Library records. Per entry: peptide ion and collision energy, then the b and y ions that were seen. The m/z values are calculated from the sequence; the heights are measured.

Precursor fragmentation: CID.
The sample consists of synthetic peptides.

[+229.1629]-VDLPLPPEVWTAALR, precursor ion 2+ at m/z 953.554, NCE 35
329.239	80	b1
359.240	10	y3
430.277	20	y4
444.266	999	b2
531.325	20	y5
557.350	380	b3
570.314	20	y10^2
654.402	170	b4
717.404	50	y6
767.486	589	b5
816.473	120	y7
864.539	30	b6
1042.568	50	y9
1090.635	70	b8
1139.621	839	y10
1189.703	50	b9
1252.705	70	y11
1349.758	959	y12
1375.782	20	b10
1462.842	480	y13
1577.869	130	y14
1618.904	10	b13
1731.988	30	b14

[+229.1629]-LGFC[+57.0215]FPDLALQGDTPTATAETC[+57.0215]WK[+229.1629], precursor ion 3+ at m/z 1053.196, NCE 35
343.254	68	b1
376.276	431	y1
400.276	23	b2
547.344	91	b3
562.355	341	y2
598.303	45	y8^2
648.826	45	y9^2
697.353	409	y10^2
707.375	114	b4
722.386	272	y3
747.877	136	y11^2
805.390	68	y12^2
823.433	409	y4
833.901	136	y13^2
854.443	363	b5
897.930	136	y14^2
951.496	114	b6
952.476	522	y5
954.472	227	y15^2
989.991	999	y16^2
1023.513	431	y6
1066.523	114	b7
1104.046	68	y18^2
1124.561	477	y7
1152.573	91	y19^2
1179.607	250	b8
1195.598	182	y8
1226.107	68	y20^2
1250.644	341	b9
1296.646	91	y9
1306.122	45	y21^2
1363.728	318	b10
1379.656	45	y22^2
1393.698	477	y10
1408.167	23	y23^2
1491.787	409	b11
1494.746	68	y11
1548.808	68	b12
1609.773	23	y12
1663.835	91	b13
1666.794	68	y13
1764.883	386	b14

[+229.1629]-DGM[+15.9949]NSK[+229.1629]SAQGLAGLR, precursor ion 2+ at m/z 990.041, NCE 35
345.224	62	y3
817.932	999	b12^2
872.495	62	y9
1634.885	62	y14

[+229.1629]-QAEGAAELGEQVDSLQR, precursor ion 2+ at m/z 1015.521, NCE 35
358.229	260	b1
416.262	20	y3
429.266	180	b2
503.294	999	y4
558.308	390	b3
615.330	230	b4
618.321	110	y5
686.367	380	b5
717.389	70	y6
757.404	330	b6
845.448	310	y7
886.447	729	b7
974.490	80	y8
999.531	280	b8
1031.512	350	y9
1056.552	130	b9
1144.596	490	y10
1185.595	300	b10
1273.638	210	y11
1313.653	160	b11
1344.675	310	y12
1412.722	130	b12
1415.713	90	y13
1472.734	480	y14
1527.749	729	b13
1601.777	160	y15
1614.781	30	b14
1672.814	280	y16
1727.865	30	b15
1855.923	90	b16

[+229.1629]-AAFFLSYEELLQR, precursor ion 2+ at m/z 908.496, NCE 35
301.207	328	b1
303.178	60	y2
372.244	537	b2
416.262	298	y3
519.313	745	b3
529.346	805	y4
649.343	164	y10^2
658.388	656	y5
666.381	879	b4
722.877	119	y11^2
758.396	45	y12^2
779.465	999	b5
787.431	209	y6
866.497	939	b6
950.494	805	y7
1029.561	104	b7
1037.526	835	y8
1150.610	760	y9
1158.603	522	b8
1287.646	671	b9
1297.679	581	y10
1400.730	686	b10
1444.747	686	y11
1513.814	268	b11
1515.784	432	y12
1641.873	388	b12

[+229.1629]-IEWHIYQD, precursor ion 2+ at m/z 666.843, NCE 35
262.103	60	y2
343.254	20	b1
398.221	460	b4^2
425.167	170	y3
431.198	10	y6^2
454.763	350	b5^2
472.297	120	b2
536.295	270	b6^2
538.251	40	y4
600.324	999	b7^2
675.310	20	y5
795.435	330	b4
861.389	50	y6
908.519	629	b5
990.432	10	y7
1071.583	220	b6

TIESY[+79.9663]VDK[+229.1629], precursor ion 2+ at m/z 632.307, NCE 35
215.139	170	b2
344.182	240	b3
376.276	629	y1
417.204	20	y4^2
431.214	50	b4
460.720	150	y5^2
491.303	979	y2
525.241	999	y6^2
581.783	80	y7^2
590.371	879	y3
674.243	210	b5
773.312	200	b6
833.401	220	y4
888.339	220	b7
920.433	919	y5
1049.475	80	y6

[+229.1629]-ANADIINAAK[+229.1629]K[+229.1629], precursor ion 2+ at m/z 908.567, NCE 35
301.207	100	b1
376.276	110	y1
601.314	839	b4
608.413	999	y7^2
701.445	130	y9^2
714.398	290	b5
720.932	220	b10^2
733.534	190	y2
758.467	120	y10^2
804.571	130	y3
827.482	120	b6
875.608	240	y4
941.525	190	b7
989.651	240	y5
1012.562	70	b8
1083.600	40	b9
1102.735	200	y6
1215.819	390	y7
1330.846	160	y8
1440.858	90	b10
1515.926	120	y10